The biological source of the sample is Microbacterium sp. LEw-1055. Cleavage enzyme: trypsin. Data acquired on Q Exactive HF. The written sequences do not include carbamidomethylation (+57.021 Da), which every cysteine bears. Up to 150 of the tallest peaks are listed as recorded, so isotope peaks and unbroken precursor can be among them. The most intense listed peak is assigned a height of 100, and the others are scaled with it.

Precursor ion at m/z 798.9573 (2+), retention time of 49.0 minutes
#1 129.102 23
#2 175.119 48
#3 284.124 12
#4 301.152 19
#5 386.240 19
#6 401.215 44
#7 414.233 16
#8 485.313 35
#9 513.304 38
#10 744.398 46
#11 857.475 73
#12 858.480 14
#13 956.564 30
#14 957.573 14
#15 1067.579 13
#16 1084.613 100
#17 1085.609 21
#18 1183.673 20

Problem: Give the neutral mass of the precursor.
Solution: 1595.900 Da, which is the difference m/z − 1.00728 multiplied by 2.

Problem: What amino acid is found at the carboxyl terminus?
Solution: R (arginine).

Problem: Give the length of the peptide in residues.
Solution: It contains 15 residues.

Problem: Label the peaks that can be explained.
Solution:
* 175.12 = y1
* 401.22 = y3
* 744.40 = y7
* 857.48 = y8
* 956.56 = y9
* 1084.61 = y10
* 1183.67 = y11
* 301.15 = b3
* 414.23 = b4
* 513.30 = b5
* 1067.58 = y10-NH3
* 284.12 = b3-NH3
* 386.24 = a4
* 858.48 = y8 isotope
* 957.57 = y9 isotope
* 1085.61 = y10 isotope

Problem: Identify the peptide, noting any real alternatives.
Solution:
- KGDLVQVISGAKPER - 99%